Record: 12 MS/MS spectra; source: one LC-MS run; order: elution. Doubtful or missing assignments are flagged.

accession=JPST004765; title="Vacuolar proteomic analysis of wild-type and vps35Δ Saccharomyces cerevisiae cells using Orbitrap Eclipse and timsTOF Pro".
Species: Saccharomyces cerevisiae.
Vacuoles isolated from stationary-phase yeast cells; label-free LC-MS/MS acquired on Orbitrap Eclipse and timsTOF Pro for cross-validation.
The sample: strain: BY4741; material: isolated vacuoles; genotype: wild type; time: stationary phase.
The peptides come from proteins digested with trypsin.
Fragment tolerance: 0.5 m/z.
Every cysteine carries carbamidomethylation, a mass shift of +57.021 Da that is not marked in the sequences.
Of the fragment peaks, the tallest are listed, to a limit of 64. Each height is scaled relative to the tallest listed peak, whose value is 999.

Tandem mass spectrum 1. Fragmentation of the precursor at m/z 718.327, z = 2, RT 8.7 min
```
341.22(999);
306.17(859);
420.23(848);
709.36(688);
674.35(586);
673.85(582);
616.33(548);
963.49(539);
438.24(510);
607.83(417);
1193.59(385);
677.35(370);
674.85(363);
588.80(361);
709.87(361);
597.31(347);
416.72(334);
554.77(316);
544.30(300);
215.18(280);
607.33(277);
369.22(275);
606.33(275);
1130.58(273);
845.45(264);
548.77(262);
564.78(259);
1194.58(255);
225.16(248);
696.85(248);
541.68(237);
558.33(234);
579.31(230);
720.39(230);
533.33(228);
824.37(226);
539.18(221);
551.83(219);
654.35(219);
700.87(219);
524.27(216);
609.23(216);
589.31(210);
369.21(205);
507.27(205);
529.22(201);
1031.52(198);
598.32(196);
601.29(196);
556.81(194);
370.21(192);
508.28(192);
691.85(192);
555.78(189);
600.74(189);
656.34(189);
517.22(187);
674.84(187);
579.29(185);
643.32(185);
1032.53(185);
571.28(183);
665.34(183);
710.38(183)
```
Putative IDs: {"EIGSSGEENKVTDA": 0.45}
Ions assigned:
  215.18 a2
  225.16 b2-H2O
  306.17 y3
  369.22 b4-H2O
  533.33 y5
  597.31 y12 2+
  616.33 b12 2+
  673.85 b13 2+
  709.36 p-H2O 2+
  1031.52 b10
  1130.58 b11
  1193.59 y12
  1194.58 y12 iso1

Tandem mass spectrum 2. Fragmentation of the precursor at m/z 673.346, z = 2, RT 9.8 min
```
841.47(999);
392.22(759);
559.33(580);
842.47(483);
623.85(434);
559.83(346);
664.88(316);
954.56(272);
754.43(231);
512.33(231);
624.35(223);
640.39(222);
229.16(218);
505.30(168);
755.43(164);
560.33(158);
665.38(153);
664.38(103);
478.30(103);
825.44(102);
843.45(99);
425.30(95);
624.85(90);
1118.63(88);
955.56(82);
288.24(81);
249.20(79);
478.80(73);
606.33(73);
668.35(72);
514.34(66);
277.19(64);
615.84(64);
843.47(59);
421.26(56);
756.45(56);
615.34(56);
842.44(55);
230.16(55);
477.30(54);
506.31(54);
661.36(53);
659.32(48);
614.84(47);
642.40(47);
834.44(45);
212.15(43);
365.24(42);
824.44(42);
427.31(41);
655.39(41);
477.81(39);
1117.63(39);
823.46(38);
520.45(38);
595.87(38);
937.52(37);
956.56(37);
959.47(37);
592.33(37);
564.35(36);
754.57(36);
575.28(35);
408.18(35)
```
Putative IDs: {"VEYISNQSHLR": 0.99}
Ions assigned:
  212.15 b2-NH3
  229.16 b2
  288.24 y2
  392.22 b3
  408.18 y3-NH3
  421.26 y7 2+
  425.30 y3
  477.30 a4
  477.81 y8 2+
  505.30 b4
  506.31 b4 iso1
  512.33 y4
  559.33 y9 2+
  564.35 a5
  592.33 b5
  623.85 y10 2+
  640.39 y5
  664.38 p-H2O 2+
  754.43 y6
  823.46 y7-H2O
  824.44 y7-NH3
  834.44 b7
  841.47 y7
  842.44 y7 iso1
  937.52 y8-NH3
  954.56 y8
  955.56 y8 iso1
  1117.63 y9

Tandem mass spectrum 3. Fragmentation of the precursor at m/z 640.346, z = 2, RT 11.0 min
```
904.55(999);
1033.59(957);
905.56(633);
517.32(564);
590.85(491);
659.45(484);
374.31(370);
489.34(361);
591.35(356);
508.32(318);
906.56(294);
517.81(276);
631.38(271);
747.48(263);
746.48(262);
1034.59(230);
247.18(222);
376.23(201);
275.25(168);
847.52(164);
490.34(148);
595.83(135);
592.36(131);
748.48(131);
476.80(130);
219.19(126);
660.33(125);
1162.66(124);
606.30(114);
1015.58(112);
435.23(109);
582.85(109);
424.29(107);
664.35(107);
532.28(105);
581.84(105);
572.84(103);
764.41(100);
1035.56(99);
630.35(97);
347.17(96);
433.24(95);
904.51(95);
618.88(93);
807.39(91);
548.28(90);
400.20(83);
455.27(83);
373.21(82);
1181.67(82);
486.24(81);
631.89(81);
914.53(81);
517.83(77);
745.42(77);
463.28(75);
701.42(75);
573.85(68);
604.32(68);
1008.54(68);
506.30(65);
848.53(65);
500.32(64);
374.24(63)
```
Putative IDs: {"VFEGTSGIDVKK": 0.99}
Ions assigned:
  219.19 a2
  247.18 b2
  275.25 y2
  374.31 y3
  376.23 b3
  424.29 y8 2+
  433.24 b4
  489.34 y4
  490.34 y4 iso1
  506.30 a5
  508.32 y10-H2O 2+
  517.32 y10 2+
  590.85 y11 2+
  604.32 b6-NH3
  631.38 p-H2O 2+
  659.45 y6
  746.48 y7
  847.52 y8
  848.53 y8 iso1
  904.55 y9
  905.56 y9 iso1
  1015.58 y10-H2O
  1033.59 y10
  1034.59 y10 iso1
  1162.66 y11-H2O

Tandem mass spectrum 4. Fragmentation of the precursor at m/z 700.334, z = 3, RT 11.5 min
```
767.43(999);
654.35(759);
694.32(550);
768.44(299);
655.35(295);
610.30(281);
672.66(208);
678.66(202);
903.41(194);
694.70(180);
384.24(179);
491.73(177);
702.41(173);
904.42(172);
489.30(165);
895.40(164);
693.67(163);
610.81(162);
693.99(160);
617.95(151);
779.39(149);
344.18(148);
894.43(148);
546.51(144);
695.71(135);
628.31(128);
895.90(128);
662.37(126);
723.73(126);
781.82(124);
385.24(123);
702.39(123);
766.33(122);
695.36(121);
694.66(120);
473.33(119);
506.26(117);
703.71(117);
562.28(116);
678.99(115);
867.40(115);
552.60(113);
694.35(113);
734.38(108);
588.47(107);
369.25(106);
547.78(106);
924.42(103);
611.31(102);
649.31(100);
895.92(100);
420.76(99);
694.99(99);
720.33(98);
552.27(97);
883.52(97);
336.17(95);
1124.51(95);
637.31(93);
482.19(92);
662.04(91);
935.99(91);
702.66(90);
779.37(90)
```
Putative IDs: {"DIDSEHPEAQPLLNNNHR": 0.75}
Ions assigned:
  344.18 b3
  610.30 b11 2+
  654.35 y5
  655.35 y5 iso1
  694.32 p-H2O 3+
  767.43 y6
  768.44 y6 iso1
  894.43 b16 2+
  935.99 y16 2+

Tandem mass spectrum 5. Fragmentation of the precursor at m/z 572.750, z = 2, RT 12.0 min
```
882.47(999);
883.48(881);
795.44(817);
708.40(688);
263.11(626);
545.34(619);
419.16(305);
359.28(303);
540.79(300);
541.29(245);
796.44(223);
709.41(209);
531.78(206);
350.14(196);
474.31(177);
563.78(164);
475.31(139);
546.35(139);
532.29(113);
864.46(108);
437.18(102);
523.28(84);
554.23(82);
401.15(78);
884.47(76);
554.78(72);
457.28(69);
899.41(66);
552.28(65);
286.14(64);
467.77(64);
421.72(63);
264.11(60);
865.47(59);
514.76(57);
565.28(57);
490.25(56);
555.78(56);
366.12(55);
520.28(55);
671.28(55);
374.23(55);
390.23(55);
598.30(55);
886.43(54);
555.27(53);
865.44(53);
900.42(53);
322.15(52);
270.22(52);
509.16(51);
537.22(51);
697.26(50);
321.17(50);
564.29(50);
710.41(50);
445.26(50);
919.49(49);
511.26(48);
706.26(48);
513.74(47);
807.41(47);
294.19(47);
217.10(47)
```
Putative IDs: {"DM[+15.9949]SSYADALR": 0.99}
Ions assigned:
  263.11 b2
  270.22 y2-H2O
  322.15 a3
  350.14 b3
  359.28 y3
  419.16 b4-H2O
  437.18 b4
  457.28 y4-NH3
  474.31 y4
  545.34 y5
  546.35 y5 iso1
  563.78 p-H2O 2+
  671.28 b6
  708.40 y6
  709.41 y6 iso1
  795.44 y7
  796.44 y7 iso1
  864.46 y8-H2O
  882.47 y8

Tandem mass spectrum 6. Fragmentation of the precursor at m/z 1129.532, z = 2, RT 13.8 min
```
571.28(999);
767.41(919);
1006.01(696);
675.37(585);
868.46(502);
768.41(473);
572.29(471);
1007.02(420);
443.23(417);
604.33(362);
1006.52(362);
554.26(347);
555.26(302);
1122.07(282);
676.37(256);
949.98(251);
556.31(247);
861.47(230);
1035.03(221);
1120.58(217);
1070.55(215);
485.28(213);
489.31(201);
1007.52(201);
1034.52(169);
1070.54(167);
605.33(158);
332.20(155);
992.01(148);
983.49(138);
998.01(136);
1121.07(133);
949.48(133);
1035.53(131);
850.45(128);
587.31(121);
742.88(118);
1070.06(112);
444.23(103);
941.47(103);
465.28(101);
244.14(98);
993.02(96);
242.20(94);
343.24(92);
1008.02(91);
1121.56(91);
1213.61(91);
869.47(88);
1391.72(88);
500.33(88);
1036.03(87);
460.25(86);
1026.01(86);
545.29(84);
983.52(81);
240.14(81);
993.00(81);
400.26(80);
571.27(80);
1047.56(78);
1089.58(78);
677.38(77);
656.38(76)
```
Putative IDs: {"QEGQQPVTSQEGQSVADQIGAT": 0.90}
Ions assigned:
  240.14 b2-H2O
  343.24 y4-H2O
  443.23 b4
  444.23 b4 iso1
  489.31 y5
  554.26 b5-NH3
  571.28 b5
  572.29 b5 iso1
  587.31 y6-NH3
  604.33 y6
  605.33 y6 iso1
  675.37 y7
  676.37 y7 iso1
  767.41 b7
  768.41 b7 iso1
  850.45 b8-H2O
  861.47 y9
  868.46 b8
  869.47 b8 iso1
  1120.58 p-H2O 2+

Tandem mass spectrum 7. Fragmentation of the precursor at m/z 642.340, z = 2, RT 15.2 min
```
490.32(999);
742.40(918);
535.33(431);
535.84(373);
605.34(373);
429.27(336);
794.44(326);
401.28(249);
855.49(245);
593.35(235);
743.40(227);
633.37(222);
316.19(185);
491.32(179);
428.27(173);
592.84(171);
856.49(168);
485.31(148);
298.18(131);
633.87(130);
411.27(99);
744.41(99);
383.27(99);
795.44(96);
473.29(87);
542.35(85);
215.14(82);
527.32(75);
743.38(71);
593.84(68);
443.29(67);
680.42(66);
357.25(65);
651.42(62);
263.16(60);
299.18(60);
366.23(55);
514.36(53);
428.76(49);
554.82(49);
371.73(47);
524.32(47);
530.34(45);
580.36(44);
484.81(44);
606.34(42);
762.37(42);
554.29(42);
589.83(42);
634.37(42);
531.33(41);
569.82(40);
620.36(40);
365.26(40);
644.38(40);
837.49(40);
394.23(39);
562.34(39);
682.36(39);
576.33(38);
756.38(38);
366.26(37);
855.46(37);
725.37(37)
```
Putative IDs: {"VDTILHDPAFR": 0.99}
Ions assigned:
  215.14 b2
  298.18 b3-H2O
  316.19 b3
  371.73 y6 2+
  401.28 a4
  411.27 b4-H2O
  428.27 y7 2+
  429.27 b4
  473.29 y4-NH3
  484.81 y8 2+
  490.32 y4
  491.32 y4 iso1
  514.36 a5
  524.32 b5-H2O
  535.33 y9 2+
  542.35 b5
  592.84 y10 2+
  605.34 y5
  606.34 y5 iso1
  633.37 p-H2O 2+
  651.42 a6
  725.37 y6-NH3
  742.40 y6
  743.38 y6 iso1
  794.44 b7
  795.44 b7 iso1
  837.49 y7-H2O
  855.49 y7
  856.49 y7 iso1

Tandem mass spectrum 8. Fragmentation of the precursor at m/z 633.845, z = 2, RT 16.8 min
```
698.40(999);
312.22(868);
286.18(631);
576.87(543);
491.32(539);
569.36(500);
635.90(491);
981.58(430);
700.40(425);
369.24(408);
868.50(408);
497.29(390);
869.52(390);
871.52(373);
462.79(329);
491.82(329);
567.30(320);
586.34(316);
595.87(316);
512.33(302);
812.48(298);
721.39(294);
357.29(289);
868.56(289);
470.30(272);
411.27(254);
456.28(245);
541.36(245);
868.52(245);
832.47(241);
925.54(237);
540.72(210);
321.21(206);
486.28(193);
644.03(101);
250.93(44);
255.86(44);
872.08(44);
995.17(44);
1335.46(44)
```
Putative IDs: {"DIGLGIGEISHR": 0.98}
Ions assigned:
  286.18 b3
  312.22 y2
  456.28 b5
  491.32 y9 2+
  512.33 y4
  541.36 a6
  569.36 b6
  698.40 y6
  868.50 y8
  981.58 y9

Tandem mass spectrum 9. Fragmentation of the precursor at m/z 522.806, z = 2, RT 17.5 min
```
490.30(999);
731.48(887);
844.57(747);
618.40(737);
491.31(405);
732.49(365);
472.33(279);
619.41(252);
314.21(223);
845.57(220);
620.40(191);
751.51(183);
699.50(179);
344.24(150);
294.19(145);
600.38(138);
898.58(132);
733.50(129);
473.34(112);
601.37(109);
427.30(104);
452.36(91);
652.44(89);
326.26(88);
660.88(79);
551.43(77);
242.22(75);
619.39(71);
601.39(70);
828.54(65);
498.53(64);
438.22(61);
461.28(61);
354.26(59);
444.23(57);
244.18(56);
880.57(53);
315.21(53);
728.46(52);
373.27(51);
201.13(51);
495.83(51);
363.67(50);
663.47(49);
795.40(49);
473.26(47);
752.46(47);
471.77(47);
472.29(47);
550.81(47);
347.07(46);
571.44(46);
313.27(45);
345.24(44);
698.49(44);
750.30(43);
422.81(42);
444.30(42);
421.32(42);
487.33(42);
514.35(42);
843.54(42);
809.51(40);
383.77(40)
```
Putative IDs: {"AEILKPVFQ": 0.99}
Ions assigned:
  201.13 b2
  294.19 y2
  314.21 b3
  422.81 y7 2+
  427.30 b4
  472.33 y4-H2O
  487.33 y8 2+
  490.30 y4
  491.31 y4 iso1
  600.38 y5-H2O
  618.40 y5
  619.39 y5 iso1
  652.44 b6
  731.48 y6
  732.49 y6 iso1
  751.51 b7
  752.46 b7 iso1
  844.57 y7
  845.57 y7 iso1
  880.57 b8-H2O
  898.58 b8

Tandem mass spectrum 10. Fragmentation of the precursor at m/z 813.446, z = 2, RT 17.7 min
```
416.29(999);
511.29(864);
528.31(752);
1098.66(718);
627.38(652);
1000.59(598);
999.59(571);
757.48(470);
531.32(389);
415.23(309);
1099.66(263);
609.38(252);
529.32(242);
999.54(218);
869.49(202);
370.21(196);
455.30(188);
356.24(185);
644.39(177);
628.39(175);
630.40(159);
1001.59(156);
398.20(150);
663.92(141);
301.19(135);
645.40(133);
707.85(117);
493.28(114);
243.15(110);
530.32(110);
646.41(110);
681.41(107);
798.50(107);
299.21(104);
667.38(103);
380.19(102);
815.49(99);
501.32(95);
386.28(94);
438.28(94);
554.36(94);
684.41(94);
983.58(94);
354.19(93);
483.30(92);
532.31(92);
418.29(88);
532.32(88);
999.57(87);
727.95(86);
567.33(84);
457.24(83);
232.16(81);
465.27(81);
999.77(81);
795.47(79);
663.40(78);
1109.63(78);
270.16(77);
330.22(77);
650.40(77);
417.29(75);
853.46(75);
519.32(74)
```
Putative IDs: {"ATGANIVGNALIDPTAK": 0.99}
Ions assigned:
  301.19 b4
  398.20 b5-NH3
  415.23 b5
  416.29 y4
  417.29 y4 iso1
  511.29 b6-NH3
  528.31 b6
  529.32 b6 iso1
  531.32 y5
  532.31 y5 iso1
  609.38 b7-H2O
  627.38 b7
  628.39 b7 iso1
  644.39 y6
  663.40 y13 2+
  667.38 b8-NH3
  684.41 b8
  757.48 y7
  798.50 b9
  869.49 b10
  999.59 y10
  1098.66 y11
  1099.66 y11 iso1

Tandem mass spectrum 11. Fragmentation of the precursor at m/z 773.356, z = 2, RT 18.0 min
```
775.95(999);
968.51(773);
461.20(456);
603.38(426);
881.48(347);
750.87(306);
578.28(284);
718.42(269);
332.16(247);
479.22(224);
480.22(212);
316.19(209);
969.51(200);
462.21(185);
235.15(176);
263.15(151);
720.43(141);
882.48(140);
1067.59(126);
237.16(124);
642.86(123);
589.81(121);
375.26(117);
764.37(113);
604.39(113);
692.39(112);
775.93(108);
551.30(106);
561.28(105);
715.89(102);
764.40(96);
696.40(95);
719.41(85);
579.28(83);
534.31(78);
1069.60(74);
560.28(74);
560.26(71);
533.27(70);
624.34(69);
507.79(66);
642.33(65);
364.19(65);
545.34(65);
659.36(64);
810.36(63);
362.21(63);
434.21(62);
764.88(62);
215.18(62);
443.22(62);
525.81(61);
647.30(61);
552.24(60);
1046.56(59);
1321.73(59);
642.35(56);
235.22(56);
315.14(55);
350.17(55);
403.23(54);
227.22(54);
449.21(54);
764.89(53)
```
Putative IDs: {"DFSEVSYDSVLER": 0.99}
Ions assigned:
  235.15 a2
  263.15 b2
  332.16 b3-H2O
  350.17 b3
  461.20 b4-H2O
  462.21 b4-H2O iso1
  479.22 b4
  534.31 y9 2+
  560.28 b5-H2O
  561.28 b5-NH3
  578.28 b5
  579.28 b5 iso1
  589.81 y10-H2O 2+
  603.38 y5
  604.39 y5 iso1
  642.33 y11 2+
  647.30 b6-H2O
  715.89 y12 2+
  718.42 y6
  719.41 y6 iso1
  764.37 p-H2O 2+
  810.36 b7-H2O
  881.48 y7
  882.48 y7 iso1
  968.51 y8
  969.51 y8 iso1
  1067.59 y9

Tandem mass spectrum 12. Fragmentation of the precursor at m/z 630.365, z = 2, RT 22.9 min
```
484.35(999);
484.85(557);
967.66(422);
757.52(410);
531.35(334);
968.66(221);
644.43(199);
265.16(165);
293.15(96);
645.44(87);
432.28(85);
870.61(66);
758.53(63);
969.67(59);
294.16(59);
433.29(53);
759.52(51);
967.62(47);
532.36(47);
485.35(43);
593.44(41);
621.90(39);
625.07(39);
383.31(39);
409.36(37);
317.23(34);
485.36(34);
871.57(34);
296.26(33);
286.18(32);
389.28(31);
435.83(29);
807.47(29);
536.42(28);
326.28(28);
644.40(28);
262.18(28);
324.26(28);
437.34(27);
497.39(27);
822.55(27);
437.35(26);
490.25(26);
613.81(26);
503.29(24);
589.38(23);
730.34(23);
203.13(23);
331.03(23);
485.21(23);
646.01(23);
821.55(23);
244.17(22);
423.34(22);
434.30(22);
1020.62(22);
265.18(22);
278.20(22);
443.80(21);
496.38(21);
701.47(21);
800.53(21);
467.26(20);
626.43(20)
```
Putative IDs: {"YEPLLLVGLDK": 0.99}
Ions assigned:
  244.17 y2-H2O
  262.18 y2
  265.16 a2
  293.15 b2
  432.28 y4
  435.83 y8 2+
  484.35 y9 2+
  503.29 b4
  531.35 y5
  532.36 y5 iso1
  626.43 y6-H2O
  644.43 y6
  645.44 y6 iso1
  701.47 a6
  757.52 y7
  758.53 y7 iso1
  800.53 a7
  870.61 y8
  871.57 y8 iso1
  967.66 y9
  968.66 y9 iso1